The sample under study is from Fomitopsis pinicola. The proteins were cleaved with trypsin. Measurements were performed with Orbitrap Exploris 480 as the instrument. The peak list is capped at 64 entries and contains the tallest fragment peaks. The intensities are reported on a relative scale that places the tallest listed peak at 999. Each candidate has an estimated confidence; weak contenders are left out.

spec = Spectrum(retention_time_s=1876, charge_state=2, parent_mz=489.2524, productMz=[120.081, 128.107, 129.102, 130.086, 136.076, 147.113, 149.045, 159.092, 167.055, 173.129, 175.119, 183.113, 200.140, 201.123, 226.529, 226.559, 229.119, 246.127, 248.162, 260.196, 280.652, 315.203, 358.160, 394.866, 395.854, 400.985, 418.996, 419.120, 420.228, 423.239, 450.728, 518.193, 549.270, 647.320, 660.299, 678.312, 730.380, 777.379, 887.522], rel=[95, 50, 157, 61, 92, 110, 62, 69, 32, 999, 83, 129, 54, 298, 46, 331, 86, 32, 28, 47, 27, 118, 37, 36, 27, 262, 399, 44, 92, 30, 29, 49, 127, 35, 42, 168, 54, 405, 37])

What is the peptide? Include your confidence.
SIVEEC(cam)LK
ID confidence: 99%

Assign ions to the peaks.
y1-H2O 129.10, y1-NH3 130.09, y1 147.11, a2 173.13, b2-H2O 183.11, b2 201.12, VE internal 229.12, y2 260.20, VEE internal 358.16, EEC(cam) internal 419.12, y3 420.23, VEEC(cam) internal 518.19, y4 549.27, y5-H2O 660.30, y5 678.31, y6 777.38

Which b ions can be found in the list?
b2.

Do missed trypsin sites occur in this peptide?
No.